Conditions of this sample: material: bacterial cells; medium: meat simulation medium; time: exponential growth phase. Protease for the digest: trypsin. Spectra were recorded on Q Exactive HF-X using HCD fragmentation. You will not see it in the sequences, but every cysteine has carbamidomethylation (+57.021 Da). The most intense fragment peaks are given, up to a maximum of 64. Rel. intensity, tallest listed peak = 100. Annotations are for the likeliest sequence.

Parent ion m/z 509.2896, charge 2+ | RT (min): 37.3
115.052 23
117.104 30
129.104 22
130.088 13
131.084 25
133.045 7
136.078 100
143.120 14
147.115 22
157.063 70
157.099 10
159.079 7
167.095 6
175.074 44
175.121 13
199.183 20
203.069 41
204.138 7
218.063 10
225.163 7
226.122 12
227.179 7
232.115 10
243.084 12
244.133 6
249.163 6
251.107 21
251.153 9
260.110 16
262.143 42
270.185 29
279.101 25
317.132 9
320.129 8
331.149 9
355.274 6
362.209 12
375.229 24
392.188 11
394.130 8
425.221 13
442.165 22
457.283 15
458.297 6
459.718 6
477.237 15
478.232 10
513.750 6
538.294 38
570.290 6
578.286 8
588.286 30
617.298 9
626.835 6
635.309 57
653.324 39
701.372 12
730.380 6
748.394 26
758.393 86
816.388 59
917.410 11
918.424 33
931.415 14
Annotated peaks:
- y1 +K, 147.115
- y2 +G, 204.138
- y4 +GT, 362.209
- y5 +N(deam), 477.237
- y6 +T, 578.286
- y7 +G, 635.309
- y8 +I, 748.394
- b2 +VG, 157.099
- b3 +L, 270.185
- y1-NH3, 130.088
- y7-H2O, 617.298
- y8-H2O, 730.380
- a2, 129.104
Leading candidate: VGLIGTN(deam)GTGK
Match probability: 99%
Mods: deamidation on N7 | Theoretical neutral mass: 1016.5502 Da | Explained intensity: 18% | Bonds covered: 8 of 10 | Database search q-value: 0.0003 | Precursor neutral mass: 1016.565 Da